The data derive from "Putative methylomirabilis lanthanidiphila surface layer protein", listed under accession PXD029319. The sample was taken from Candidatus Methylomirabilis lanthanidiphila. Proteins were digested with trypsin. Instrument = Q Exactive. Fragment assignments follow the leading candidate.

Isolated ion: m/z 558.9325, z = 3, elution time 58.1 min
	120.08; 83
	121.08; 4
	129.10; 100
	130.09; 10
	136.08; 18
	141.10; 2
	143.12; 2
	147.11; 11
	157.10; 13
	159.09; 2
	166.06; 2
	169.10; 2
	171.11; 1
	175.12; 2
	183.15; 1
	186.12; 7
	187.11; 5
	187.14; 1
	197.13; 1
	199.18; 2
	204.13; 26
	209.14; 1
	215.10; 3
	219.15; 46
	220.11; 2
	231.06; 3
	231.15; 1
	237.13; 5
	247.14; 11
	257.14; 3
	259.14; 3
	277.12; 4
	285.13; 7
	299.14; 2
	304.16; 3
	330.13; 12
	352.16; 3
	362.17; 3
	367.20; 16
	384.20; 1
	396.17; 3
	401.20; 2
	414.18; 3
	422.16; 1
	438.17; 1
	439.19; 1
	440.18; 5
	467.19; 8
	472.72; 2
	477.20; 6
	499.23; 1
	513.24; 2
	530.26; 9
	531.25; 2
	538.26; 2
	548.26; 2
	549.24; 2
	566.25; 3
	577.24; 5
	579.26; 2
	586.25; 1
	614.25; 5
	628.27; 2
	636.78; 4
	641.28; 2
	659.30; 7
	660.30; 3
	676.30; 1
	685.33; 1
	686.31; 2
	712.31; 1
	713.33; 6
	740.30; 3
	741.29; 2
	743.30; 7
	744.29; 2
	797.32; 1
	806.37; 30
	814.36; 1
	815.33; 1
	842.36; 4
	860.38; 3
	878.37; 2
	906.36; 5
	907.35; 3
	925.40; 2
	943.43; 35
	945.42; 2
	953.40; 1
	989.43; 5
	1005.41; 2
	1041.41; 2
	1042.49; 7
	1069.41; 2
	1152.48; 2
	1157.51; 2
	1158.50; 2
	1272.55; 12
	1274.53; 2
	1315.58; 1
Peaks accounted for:
mz,ion
129.10,a_2
130.09,y_1-NH3
136.08,Y immonium
147.11,y_1
157.10,b_2
186.12,y_2-H2O
187.11,y_2-NH3
204.13,y_2
209.14,int(VH-CO)
215.10,int(VD)
219.15,int(VF-CO)
231.06,int(DD)
237.13,int(VH)
247.14,int(VF)
257.14,int(HF-CO)
277.12,int(FE)
285.13,int(HF)
304.16,b_3
330.13,int(VDD)
352.16,int(DVH)
362.17,int(FVD)
367.20,y_3
384.20,int(VHF)
396.17,int(HFE-H2O)
414.18,int(HFE)
440.18,int(FEY)
467.19,int(DDVH)
477.20,int(FVDD)
513.24,y_4-NH3
530.26,y_4
577.24,int(HFEY)
628.27,y_10-NH3²⁺
636.78,y_10²⁺
659.30,y_5
686.31,y_11²⁺
806.37,y_6
943.43,y_7
1042.49,y_8
1272.55,y_10
First choice: GVFVDDVHFEYYGK (99%)
Calculated monoisotopic mass: 1673.7726 Da
Precursor error: +1.8 ppm
Intensity explained: 68%
Organism: Candidatus Methylomirabilis
Order taken from the database: G1-V2